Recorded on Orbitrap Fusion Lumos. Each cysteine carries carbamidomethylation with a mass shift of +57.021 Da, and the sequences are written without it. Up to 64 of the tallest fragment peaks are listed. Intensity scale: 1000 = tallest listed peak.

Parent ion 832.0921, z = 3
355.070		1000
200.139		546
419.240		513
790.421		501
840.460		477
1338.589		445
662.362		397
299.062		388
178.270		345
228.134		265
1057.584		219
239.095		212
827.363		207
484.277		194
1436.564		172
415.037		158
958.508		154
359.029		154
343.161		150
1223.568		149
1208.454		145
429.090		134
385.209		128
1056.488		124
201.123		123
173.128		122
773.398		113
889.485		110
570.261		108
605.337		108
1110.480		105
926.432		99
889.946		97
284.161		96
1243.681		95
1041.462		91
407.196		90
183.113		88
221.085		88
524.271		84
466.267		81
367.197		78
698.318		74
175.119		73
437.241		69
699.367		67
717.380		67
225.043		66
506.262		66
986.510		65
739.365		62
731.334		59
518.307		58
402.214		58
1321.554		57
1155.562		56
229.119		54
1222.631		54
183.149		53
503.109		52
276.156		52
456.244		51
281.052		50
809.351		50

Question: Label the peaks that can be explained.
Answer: 200.139 = VQ-CO internal; 419.240 = y3; 790.421 = y7; 840.460 = y16-H3PO4²⁺; 662.362 = y6; 228.134 = VQ internal; 1057.584 = y10-H3PO4; 484.277 = b5-H2O; 958.508 = y9-H3PO4; 385.209 = b4-H2O; 1056.488 = y9; 201.123 = b2; 173.128 = a2; 773.398 = y7-NH3; 889.485 = y8; 605.337 = y5; 284.161 = b3-H2O; 1243.681 = y12-H3PO4; 183.113 = b2-H2O; 524.271 = PPLES internal; 175.119 = y1; 437.241 = PPLE internal; 699.367 = b7-H2O; 717.380 = b7; 518.307 = y4; 402.214 = y3-NH3; 1155.562 = y10; 1222.631 = b12-H2O

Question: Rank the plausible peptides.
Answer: SLTTVQSPPLESVVS(ph)VQGSVPFR
Probability: 0.99

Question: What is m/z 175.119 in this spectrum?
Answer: The annotation at m/z 175.119 is y1, which stands for the last residue (R), charge 1+.

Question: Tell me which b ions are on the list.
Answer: b2 and b7.